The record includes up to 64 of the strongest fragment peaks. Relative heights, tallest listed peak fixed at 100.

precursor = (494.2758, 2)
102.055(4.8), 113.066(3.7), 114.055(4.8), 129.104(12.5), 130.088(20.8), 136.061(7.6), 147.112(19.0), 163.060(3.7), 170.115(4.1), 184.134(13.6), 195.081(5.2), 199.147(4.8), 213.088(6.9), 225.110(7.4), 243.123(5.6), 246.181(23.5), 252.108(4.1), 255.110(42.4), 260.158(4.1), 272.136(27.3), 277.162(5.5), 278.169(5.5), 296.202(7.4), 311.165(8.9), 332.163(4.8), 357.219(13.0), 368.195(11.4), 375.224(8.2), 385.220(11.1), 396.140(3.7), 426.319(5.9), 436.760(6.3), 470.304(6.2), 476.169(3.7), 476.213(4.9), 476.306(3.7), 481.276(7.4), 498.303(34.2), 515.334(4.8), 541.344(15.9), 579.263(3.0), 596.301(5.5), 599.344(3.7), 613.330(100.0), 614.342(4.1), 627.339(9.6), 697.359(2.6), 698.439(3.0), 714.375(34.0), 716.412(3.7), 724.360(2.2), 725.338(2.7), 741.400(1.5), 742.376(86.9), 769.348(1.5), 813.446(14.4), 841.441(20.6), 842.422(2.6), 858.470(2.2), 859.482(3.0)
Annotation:
y1 +K: 147.112
y2 +V: 246.181
y3 +E: 375.224
y6 +ILD: 716.412
y7^2 +R: 436.760
b2 +DR: 272.136
b3 +I: 385.220
b4 +L: 498.303
b5 +D: 613.330
b6 +E: 742.376
b7 +V: 841.441
y1-17: 130.088
b2-17: 255.110
b3-17: 368.195
b4-17: 481.276
b5-17: 596.301
b6-18: 724.360
a6: 714.375
a7: 813.446
imm E: 102.055
Candidate sequences:
  DRILDEVK (near certain)
PTMs: none
Elemental formula: C42H74N12O15
Intensity explained: 69%
Bonds covered: 7 of 7
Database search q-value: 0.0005
Order not fixed by the main ion series: none

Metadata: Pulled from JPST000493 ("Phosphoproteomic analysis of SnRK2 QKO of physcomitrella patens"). Sample details: organism: Physcomitrella patens. The digestion used trypsin. Instrument of acquisition: TripleTOF 5600.